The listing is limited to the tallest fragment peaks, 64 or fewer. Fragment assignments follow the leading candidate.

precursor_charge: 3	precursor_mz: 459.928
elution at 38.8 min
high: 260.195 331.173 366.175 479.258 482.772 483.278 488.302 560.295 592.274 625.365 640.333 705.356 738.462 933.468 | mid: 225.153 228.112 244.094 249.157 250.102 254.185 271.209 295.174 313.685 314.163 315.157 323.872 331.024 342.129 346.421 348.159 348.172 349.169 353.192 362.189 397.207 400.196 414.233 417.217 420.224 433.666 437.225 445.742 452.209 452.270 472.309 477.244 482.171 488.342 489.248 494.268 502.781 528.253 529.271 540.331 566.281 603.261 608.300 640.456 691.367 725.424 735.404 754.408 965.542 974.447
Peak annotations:
y2+ +IK	260.195
y4+ +LD	488.302
y5+ +H	625.365
y6+ +L	738.462
y8++ +PE	482.772
b3+ +[Carbamidomethyl]-KLD	414.233
b5+ +PE	640.333
b7++ +LH	445.742
b3-NH3+	397.207
b4-NH3+	494.268
b6-H2O+	735.404
b7-NH3++	437.225
a2+	271.209
internal DPE	342.129
internal HLD	366.175
internal PELH	477.244
internal LHLD	479.258
internal PELHLD	705.356
Peptide: [Carbamidomethyl]-KLDPELHLDIK
Estimated confidence: outside chance
Could also be: KLD[Carbamidomethyl]PELHLDIK, outside chance; K[Carbamidomethyl]LDPELHLDIK, outside chance

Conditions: The material is from Homo sapiens. FreeStyle 293-F lysates; anti-FLAG (or streptavidin) enrichment on AssayMap Bravo; reduction, alkylation, trypsin/Lys-C digest; nanoElute C18 80 min gradient on timsTOF Pro, DDA-PASEF and DIA-PASEF; Mascot search and Skyline quantification. Conditions of this sample: strain: FreeStyle 293-F; material: cells; treatment: glucagon (1-29); dose: 1 µM; time: 10 min. The peptides result from digestion with trypsin.